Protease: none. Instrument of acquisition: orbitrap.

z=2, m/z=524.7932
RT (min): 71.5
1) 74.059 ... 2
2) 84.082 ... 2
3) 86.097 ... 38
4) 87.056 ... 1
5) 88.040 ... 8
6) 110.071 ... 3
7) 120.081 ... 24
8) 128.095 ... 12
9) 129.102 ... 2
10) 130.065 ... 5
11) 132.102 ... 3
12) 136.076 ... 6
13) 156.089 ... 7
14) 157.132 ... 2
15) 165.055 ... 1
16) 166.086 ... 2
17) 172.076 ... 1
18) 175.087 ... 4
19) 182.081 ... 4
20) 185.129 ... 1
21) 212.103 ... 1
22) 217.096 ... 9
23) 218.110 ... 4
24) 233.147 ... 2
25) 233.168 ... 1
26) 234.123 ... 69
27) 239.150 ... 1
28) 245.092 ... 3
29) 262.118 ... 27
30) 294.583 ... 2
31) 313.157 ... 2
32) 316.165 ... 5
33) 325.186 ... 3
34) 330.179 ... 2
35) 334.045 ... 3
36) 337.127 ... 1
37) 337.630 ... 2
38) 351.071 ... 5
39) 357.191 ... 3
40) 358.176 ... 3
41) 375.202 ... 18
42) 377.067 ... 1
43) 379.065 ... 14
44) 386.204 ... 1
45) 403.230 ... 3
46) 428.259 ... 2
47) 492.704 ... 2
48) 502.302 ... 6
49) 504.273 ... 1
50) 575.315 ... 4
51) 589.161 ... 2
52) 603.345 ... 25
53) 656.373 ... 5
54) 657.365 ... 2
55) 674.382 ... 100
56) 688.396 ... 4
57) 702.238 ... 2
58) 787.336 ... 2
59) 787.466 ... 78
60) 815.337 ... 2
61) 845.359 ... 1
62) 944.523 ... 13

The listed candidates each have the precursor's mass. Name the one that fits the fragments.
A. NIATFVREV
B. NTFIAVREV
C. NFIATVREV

C
The b and y ions that match come to 3 for A, 2 for B and 7 for C.

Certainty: 0.99
Peak labels:
74.059: imm(T)
86.097: imm(L/I)
87.056: a1
120.081: imm(F)
157.132: int. IA-CO
185.129: int. IA
234.123: a2
245.092: b2-NH3
262.118: b2
357.191: b3-H2O
358.176: b3-NH3
375.202: b3
386.204: y3-NH3
403.230: y3
428.259: int. ATVR
502.302: y4
603.345: y5
656.373: y6-H2O
674.382: y6
787.466: y7